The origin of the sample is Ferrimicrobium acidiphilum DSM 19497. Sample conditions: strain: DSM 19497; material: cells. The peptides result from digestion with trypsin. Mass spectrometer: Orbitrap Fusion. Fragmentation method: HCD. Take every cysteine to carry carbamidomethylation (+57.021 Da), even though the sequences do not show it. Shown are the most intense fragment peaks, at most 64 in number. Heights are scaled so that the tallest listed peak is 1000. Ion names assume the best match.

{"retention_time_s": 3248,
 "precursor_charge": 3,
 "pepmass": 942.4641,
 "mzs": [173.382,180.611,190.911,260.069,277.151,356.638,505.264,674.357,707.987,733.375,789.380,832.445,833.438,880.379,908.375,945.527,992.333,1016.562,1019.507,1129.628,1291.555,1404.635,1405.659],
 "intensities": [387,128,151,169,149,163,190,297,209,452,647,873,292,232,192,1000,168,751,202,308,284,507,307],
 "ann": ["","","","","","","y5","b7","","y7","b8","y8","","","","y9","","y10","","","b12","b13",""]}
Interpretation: FEAGGVLDPEEM(+15.99)IYELAIVDLTDAAK [90%]
Formula: C126H197N27O44S; Calculated mass: 2824.3728 Da; Intensity explained: 62%; Cleavages seen: 9 of 25; Protein: Transaldolase (tal, A0A0D8FYC5); Location: 65-90